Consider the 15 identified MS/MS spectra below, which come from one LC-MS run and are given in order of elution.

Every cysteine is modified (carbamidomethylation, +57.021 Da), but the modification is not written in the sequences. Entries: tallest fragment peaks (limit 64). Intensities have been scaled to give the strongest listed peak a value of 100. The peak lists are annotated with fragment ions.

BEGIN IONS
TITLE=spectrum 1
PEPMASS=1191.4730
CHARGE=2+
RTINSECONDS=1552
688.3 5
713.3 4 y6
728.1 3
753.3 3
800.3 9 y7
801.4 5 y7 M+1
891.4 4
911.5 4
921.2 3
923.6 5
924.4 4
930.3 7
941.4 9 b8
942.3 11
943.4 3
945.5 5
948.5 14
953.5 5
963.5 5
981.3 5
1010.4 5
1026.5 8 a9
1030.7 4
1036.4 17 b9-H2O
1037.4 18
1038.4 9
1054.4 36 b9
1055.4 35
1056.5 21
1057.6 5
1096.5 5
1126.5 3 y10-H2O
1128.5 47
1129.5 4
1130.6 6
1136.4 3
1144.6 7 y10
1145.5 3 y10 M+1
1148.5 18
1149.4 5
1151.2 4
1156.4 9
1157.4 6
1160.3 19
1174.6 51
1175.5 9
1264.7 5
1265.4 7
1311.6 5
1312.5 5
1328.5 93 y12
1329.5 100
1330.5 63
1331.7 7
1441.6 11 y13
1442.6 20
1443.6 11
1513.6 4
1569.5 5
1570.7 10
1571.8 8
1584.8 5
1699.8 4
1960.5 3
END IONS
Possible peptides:
  YCVTCEGALPSSQESM(+15.99)CSGDK	90%

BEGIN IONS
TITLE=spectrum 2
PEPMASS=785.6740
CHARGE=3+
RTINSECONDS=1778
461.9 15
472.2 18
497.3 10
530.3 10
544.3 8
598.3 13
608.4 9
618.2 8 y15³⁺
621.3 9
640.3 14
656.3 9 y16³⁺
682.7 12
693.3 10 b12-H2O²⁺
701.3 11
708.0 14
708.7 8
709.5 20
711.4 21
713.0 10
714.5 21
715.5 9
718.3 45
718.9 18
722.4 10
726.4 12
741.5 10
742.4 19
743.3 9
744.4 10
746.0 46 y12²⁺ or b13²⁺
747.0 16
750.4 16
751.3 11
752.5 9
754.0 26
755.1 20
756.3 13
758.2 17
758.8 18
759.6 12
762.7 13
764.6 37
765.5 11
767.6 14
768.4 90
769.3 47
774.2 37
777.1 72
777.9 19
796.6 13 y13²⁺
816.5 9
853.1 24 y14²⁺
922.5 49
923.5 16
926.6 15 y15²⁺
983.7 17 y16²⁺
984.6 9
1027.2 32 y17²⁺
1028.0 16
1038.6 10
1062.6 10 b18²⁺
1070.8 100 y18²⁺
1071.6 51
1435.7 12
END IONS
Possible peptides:
  SQSSNM(+15.99)LTPYDYSSVM(+15.99)HYGR	90%

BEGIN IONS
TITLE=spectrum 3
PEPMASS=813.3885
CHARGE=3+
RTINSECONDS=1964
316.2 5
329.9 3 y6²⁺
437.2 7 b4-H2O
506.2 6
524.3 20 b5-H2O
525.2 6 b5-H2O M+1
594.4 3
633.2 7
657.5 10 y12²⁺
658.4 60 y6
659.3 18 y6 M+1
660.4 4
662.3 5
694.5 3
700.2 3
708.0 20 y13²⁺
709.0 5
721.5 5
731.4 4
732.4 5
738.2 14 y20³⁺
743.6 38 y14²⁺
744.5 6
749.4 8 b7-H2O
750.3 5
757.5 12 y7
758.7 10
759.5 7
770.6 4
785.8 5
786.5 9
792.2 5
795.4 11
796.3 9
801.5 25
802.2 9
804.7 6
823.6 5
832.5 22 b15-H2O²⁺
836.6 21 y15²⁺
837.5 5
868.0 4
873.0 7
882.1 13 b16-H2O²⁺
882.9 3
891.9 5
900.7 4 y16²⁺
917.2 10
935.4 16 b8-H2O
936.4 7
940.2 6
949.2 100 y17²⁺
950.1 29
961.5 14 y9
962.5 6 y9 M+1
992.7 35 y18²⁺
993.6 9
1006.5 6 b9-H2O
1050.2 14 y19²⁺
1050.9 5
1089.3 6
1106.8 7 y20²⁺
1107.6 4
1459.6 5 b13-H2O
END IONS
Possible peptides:
  EPLDSPQWATHSQGM(+15.99)VPGM(+15.99)LPK	98%

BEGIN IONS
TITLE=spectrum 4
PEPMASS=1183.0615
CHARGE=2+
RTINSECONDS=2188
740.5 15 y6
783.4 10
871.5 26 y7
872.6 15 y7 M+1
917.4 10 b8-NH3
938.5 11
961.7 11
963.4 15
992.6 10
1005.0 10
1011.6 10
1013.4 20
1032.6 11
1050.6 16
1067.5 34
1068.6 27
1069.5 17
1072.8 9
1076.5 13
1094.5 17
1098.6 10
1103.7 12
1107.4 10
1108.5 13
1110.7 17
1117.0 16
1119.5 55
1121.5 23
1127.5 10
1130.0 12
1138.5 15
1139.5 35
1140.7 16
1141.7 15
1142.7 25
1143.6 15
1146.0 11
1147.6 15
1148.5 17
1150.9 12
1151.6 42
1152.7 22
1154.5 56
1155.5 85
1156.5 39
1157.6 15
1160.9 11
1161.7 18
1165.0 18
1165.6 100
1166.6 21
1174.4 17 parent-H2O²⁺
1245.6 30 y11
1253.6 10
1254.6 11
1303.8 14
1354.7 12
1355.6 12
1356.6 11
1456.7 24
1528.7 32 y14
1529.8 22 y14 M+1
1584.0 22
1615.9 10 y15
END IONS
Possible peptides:
  TQEYNNSPEGSSTVMLQLNPR	90%

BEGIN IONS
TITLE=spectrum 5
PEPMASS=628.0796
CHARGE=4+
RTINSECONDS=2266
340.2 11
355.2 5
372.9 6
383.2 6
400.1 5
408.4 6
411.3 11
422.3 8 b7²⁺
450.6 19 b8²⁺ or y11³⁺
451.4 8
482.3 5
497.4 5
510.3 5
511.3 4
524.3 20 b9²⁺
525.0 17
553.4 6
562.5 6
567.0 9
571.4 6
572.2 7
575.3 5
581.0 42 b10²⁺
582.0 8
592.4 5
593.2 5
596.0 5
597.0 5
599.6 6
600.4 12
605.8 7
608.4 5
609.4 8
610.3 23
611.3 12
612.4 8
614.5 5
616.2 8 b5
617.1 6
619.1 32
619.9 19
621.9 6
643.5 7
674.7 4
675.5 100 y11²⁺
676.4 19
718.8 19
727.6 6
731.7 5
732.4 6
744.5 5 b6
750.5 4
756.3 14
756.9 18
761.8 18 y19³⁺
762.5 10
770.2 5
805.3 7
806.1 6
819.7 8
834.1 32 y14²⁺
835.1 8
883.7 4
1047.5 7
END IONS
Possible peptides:
  LIHHDQVGFIPGM(+15.99)QGWFNIRK	90%

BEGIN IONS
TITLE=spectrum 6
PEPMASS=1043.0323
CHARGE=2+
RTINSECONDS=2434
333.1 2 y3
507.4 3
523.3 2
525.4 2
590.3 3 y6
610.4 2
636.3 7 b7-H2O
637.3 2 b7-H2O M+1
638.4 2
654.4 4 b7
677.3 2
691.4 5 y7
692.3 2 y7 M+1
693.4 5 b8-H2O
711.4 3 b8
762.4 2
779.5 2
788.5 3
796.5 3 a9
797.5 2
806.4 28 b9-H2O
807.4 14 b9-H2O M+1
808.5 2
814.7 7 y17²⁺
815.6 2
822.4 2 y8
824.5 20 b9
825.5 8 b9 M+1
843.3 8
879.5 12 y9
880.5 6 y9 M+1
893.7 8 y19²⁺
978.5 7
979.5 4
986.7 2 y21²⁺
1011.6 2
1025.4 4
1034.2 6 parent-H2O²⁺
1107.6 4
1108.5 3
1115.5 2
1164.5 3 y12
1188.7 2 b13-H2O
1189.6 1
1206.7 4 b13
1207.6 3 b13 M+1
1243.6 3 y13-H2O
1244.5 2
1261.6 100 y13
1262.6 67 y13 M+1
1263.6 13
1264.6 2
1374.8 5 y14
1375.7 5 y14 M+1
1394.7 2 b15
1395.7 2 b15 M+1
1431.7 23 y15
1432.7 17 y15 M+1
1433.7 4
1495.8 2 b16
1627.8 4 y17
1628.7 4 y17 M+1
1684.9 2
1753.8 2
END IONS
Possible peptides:
  IGETGPVGLPGEVGMTGSIGEK	99%

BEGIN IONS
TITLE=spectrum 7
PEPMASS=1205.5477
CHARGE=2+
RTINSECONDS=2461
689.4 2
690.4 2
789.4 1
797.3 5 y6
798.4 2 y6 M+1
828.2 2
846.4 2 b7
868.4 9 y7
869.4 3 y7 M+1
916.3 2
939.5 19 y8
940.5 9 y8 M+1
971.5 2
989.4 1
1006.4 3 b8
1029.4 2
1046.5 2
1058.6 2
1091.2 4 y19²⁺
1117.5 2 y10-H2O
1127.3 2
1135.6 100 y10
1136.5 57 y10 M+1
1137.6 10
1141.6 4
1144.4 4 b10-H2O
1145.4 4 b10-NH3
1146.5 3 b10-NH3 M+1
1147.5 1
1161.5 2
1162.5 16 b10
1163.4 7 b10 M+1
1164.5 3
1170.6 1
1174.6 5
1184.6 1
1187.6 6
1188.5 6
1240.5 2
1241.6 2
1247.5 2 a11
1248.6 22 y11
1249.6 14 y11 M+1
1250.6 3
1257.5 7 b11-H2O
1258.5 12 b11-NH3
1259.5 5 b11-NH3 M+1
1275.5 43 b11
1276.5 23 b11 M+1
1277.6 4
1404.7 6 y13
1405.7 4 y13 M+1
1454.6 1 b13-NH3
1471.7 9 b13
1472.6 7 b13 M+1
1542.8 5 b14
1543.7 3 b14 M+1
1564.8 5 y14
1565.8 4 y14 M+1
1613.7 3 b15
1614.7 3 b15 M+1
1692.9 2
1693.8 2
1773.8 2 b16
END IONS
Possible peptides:
  TQQECAQCGVIPVAACTFDVR	99%

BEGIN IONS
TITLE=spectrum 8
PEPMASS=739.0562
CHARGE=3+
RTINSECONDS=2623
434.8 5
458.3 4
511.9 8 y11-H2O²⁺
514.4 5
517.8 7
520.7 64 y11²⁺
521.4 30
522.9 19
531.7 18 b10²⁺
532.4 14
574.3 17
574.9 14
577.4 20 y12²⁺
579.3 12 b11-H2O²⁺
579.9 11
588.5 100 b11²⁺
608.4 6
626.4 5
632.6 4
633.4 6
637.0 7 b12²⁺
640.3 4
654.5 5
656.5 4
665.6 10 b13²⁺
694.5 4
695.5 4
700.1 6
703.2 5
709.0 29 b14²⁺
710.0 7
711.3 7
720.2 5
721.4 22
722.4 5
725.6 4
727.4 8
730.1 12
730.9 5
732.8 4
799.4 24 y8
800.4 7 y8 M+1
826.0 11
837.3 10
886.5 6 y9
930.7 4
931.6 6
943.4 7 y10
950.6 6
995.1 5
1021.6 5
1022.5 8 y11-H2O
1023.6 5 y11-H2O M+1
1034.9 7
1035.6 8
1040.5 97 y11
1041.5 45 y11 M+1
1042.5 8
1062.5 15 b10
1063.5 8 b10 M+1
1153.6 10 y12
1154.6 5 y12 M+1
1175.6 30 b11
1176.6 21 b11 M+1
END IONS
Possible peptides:
  GHGPVWIESVLPGSPADNAALK	90%

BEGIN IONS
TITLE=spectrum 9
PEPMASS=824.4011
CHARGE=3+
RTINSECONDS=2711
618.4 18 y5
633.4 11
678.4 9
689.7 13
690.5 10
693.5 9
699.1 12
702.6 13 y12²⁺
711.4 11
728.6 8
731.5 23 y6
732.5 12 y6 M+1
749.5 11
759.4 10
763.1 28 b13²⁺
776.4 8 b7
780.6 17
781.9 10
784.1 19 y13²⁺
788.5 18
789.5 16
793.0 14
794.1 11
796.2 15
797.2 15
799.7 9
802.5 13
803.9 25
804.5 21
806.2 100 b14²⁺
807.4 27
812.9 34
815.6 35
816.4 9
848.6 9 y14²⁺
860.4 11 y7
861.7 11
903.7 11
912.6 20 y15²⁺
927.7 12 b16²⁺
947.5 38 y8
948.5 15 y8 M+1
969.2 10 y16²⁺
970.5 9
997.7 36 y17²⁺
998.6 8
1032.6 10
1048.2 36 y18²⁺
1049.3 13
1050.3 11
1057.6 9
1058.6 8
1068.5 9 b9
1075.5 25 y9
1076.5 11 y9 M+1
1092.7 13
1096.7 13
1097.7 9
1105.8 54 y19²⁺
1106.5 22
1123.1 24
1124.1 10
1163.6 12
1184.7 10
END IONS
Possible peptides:
  NFDTGLQEYKSLQSELDEINK	99%

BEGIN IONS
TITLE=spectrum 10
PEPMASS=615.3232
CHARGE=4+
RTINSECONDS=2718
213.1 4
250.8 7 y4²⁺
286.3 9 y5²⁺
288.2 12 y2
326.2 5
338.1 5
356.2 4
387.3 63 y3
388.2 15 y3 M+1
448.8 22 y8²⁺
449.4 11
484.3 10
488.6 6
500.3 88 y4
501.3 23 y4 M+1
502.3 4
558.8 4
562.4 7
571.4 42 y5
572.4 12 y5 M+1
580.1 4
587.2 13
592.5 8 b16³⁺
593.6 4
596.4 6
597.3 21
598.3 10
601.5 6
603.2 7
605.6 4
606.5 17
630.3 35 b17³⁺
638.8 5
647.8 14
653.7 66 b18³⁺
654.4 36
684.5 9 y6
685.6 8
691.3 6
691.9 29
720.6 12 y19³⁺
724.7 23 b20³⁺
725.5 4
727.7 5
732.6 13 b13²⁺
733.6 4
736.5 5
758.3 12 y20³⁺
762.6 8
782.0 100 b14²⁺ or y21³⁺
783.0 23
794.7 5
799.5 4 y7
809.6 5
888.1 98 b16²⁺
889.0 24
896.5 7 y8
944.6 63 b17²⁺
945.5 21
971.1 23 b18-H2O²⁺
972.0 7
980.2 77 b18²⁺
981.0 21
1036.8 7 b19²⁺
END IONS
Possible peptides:
  DAIVHTLQACHGCVPDLALVLR	99%

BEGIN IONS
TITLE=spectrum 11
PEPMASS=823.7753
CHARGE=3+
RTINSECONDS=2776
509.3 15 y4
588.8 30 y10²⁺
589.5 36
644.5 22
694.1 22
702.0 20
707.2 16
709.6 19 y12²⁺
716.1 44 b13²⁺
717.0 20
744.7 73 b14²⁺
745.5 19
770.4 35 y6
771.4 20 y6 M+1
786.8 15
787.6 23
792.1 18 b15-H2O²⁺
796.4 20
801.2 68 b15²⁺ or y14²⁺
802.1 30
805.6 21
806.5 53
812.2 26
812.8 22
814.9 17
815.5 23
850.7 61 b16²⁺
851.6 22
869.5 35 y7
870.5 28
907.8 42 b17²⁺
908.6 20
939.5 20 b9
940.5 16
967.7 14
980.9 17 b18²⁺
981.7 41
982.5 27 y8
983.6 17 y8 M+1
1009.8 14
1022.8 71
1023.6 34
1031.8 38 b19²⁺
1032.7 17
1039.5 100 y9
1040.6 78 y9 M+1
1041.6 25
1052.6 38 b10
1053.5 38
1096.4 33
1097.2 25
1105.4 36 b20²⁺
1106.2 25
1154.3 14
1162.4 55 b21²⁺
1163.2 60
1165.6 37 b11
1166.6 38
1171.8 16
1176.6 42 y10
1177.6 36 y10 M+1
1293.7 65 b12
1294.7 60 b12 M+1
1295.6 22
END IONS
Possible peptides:
  SYYLRGAGALLQHGLVNFTFNK	99%

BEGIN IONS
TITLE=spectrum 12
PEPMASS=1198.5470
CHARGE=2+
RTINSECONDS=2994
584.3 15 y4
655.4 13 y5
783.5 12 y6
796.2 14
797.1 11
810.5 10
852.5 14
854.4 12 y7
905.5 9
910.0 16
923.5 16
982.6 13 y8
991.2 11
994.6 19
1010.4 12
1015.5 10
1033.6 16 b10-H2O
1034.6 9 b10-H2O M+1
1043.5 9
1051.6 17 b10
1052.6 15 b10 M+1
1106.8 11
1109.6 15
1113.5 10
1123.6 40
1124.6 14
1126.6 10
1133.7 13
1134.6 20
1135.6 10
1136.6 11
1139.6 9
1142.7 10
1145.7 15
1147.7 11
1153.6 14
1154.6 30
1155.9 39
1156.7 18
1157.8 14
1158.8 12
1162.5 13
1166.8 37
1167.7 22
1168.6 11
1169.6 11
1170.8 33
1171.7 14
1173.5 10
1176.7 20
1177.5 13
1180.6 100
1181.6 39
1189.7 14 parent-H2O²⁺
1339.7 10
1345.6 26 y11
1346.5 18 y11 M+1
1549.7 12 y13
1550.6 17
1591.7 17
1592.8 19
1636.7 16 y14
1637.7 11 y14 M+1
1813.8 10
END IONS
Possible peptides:
  ADALFELSGFSM(+15.99)EQAQAYVM(+15.99)R	90%

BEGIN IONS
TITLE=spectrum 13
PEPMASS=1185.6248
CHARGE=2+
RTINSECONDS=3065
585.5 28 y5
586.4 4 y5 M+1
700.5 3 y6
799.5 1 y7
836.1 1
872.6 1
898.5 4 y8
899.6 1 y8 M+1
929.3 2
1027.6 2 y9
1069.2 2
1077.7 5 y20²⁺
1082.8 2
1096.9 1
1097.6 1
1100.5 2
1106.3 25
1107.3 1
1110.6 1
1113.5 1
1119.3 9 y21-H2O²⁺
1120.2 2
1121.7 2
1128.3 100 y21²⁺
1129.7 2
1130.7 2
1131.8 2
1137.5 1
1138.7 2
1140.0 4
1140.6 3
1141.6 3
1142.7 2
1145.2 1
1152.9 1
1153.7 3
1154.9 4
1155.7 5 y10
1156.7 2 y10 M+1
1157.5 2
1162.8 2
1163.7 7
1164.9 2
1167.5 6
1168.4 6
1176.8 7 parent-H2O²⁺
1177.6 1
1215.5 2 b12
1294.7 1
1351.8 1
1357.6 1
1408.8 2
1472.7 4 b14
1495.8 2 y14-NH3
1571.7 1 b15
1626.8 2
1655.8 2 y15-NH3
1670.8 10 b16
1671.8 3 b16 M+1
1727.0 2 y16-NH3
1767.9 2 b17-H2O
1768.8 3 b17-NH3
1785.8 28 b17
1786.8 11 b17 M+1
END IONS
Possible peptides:
  DTPLSLACSGGRQEVVDLLLAR	90%

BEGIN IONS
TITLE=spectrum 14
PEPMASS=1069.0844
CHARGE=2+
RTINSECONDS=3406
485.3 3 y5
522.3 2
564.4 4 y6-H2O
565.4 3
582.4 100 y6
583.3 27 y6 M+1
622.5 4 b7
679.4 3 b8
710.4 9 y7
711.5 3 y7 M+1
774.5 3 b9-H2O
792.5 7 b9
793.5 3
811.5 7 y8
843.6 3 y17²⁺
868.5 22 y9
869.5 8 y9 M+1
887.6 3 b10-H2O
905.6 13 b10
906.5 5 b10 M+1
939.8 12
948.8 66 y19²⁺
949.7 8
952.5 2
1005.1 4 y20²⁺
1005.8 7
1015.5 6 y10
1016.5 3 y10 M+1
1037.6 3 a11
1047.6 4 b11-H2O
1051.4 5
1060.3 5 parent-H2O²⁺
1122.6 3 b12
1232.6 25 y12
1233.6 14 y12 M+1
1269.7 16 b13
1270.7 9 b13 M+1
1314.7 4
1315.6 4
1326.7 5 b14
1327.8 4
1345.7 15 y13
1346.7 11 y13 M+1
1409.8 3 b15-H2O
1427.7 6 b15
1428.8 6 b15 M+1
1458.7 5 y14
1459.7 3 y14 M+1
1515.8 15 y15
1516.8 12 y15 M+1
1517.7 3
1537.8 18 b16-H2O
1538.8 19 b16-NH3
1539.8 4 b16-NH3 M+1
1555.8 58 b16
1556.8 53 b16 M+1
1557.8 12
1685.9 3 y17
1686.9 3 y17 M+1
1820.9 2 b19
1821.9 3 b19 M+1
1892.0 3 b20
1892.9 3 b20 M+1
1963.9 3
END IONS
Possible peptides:
  GALPLGLGLLCGFGTQPPAAAR	99%

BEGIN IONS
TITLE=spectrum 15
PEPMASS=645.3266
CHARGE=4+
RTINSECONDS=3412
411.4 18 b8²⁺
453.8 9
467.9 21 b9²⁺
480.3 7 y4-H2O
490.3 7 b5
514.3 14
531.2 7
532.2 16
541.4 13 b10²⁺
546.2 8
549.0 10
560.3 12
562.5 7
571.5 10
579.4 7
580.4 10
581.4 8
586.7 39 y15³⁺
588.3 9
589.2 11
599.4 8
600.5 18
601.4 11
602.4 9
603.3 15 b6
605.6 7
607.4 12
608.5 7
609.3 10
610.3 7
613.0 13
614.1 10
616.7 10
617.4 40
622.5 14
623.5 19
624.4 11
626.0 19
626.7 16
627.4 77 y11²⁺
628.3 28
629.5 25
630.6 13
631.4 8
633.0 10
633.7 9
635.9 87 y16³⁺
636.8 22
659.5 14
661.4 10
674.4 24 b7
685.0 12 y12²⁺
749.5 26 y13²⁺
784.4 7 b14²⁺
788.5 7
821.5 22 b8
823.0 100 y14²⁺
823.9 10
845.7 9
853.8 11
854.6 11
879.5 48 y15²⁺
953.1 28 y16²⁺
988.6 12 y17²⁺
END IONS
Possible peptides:
  GHVPVLAFIM(+15.99)EDLEDVALDHVDK	90%

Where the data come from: Experimental condition: run type: standard; material: synthetic tryptic peptide pool. For these measurements the instrument was Orbitrap Fusion ETD and fragmentation was done by CID. The fragment scans are low resolution (about ±0.5 m/z). The sample consists of synthetic peptides.